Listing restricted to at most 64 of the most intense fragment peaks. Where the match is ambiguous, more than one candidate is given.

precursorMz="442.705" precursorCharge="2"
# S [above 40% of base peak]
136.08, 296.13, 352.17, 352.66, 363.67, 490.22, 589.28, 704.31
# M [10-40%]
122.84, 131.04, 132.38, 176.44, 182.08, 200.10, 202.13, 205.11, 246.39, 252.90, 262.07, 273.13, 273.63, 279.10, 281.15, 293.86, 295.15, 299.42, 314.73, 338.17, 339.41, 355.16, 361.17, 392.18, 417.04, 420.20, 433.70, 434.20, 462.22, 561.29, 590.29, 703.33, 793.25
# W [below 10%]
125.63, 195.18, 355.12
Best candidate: TGHGHVNY 95%
Elemental formula: C38H53N13O12
Calculated monoisotopic mass: 883.3937 Da
Bonds covered: 5 of 7
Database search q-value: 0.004
From protein: Dihydrolipoyl dehydrogenase, mitochondrial (LPD1, P09624)
Taxon: Saccharomyces cerevisiae
Observed mass: 883.395 Da
Termini: one end was not made by the enzyme
Identified fragments:
136.08 Y immonium
182.08 y1
279.10 y2-NH3
295.15 b6++
296.13 y2
352.17 b7++
355.16 y6-NH3++
363.67 y6++
392.18 y7++
433.70 prec-H2O++
434.20 prec-NH3++
462.22 a5
490.22 b5
703.33 b7

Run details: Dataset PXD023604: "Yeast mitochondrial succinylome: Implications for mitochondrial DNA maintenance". Species of origin: Saccharomyces cerevisiae. The sample: material: mitochondria (mitoplasts); genotype: wild type; extract: anti-succinyllysine enrichment. Proteolysis: trypsin. The spectra come from LTQ Orbitrap Elite, and fragmentation was by HCD.